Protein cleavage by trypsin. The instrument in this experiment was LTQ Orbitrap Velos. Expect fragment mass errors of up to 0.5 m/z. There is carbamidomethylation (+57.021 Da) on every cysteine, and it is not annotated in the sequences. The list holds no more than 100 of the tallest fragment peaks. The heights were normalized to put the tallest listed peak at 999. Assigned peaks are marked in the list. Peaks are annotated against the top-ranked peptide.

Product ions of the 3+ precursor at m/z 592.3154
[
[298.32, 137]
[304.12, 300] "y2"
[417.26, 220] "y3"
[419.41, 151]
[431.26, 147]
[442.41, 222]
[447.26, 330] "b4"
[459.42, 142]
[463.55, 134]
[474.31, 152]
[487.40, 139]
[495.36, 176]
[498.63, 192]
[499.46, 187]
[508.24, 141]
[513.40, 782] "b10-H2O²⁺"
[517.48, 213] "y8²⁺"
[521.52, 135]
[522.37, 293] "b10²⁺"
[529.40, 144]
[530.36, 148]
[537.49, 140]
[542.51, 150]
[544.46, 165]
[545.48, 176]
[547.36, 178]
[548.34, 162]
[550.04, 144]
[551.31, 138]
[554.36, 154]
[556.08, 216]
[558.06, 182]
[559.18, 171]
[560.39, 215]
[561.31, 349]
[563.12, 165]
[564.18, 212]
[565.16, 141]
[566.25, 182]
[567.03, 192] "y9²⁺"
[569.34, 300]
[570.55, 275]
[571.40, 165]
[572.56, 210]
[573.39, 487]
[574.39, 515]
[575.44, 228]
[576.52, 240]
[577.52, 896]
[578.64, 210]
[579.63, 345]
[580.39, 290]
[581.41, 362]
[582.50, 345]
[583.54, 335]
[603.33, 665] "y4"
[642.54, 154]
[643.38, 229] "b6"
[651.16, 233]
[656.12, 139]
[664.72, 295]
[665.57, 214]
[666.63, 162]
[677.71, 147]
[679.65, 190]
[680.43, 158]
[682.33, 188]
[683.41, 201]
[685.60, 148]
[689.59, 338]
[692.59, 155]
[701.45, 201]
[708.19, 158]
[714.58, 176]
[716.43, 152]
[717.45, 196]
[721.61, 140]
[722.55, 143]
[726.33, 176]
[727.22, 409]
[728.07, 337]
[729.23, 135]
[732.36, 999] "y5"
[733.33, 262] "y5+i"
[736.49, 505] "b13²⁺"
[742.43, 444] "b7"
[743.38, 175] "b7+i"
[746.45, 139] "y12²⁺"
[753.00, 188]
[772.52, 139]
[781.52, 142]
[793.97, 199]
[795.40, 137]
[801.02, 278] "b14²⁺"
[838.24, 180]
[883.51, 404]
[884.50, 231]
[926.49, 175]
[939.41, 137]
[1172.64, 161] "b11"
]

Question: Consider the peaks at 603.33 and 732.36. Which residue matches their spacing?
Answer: The distance between the peaks is 129.03, which fits the residue mass of glutamate (E), 129.04.

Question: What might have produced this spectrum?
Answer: LGLYPVVDSVEWIER (0.99)